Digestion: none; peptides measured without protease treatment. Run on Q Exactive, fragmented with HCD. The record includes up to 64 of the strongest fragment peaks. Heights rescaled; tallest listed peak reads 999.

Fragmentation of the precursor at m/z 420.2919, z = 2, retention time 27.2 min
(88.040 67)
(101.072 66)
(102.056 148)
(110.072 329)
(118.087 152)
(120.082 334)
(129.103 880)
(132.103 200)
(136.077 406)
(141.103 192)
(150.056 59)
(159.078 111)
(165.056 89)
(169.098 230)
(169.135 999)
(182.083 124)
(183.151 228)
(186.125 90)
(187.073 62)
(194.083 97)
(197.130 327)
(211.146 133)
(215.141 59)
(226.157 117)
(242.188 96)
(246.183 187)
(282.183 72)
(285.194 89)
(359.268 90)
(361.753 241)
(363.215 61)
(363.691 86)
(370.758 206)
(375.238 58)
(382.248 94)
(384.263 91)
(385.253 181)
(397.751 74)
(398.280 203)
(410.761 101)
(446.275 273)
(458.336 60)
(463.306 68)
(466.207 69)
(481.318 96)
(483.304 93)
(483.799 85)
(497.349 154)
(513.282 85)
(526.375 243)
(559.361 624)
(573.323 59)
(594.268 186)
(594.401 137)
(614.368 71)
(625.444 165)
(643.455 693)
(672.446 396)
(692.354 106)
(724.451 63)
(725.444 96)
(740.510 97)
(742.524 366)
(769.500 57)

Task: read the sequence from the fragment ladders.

Since the precursor at m/z 420.2919 has charge 2+, its neutral mass is 838.569 Da.

y-ion ladder, read starting at the C-terminus, from H2O plus a proton (19.018):
y1 118.087: +99.069 = V
y2 246.183: +128.096 = K
y3 359.268: +113.085 = L/I
y4 458.336: +99.068 = V
y6 643.455: +185.119 = possibly G + K (order not shown)
y7 742.524: +99.069 = V
Between the last y ion and the whole peptide (MH+): 97.05 = P

b series, N-terminal end first, starting from the mass of a proton (1.007):
b2 197.130: +196.123 = possibly P + V (order not shown)
b4 382.248: +185.118 = possibly G + K (order not shown)
b5 481.318: +99.070 = V
b6 594.401: +113.083 = L/I
Remaining mass between the last b ion and MH+ - H2O: 227.16 = possibly K + V (order not shown)

Putting the steps together: PV{185.118}VLKV. This is not a full sequence. Each L may be isoleucine.

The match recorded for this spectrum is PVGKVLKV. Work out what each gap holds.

185.118 = GK (calculated 185.116)
Peptide mass: 838.564 Da (calculated).

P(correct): 0.99
Annotated peaks: 118.09 y1+, 169.14 a2+, 197.13 b2+, 226.16 a3+, 246.18 y2+, 285.19 internal VGK, 359.27 y3+, 361.75 b7++, 382.25 b4+, 384.26 internal VGKV, 398.28 internal GKVL, 458.34 y4+, 463.31 b5-H2O+, 481.32 b5+, 594.40 b6+, 643.46 y6+, 742.52 y7+